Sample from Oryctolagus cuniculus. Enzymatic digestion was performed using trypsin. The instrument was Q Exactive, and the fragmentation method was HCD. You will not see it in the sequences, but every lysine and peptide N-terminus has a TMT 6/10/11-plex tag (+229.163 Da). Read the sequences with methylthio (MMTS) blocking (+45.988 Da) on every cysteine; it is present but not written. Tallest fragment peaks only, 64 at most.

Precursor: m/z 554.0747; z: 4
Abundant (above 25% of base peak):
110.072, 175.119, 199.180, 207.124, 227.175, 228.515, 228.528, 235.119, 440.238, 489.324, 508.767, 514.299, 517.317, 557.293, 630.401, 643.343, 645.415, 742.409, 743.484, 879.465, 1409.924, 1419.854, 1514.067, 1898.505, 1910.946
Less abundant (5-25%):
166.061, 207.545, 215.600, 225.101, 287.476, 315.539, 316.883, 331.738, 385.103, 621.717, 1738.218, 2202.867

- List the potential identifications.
  LSSLIIIMPHHVEPLER
Conf.: 99%

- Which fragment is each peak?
  110.072,imm(H)
175.119,y1+
199.180,internal LI-CO
207.124,internal PH-CO
227.175,internal LI
235.119,internal PH
440.238,y7++
489.324,a3+
508.767,y8++
514.299,y4+
517.317,b3+
557.293,y9++
630.401,b4+
643.343,y5+
742.409,y6+
743.484,b5+
879.465,y7+

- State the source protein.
  Serpin domain-containing protein (A0A5F9C4W7), residues 244 to 260; the same sequence is also encoded elsewhere (other genes: 2).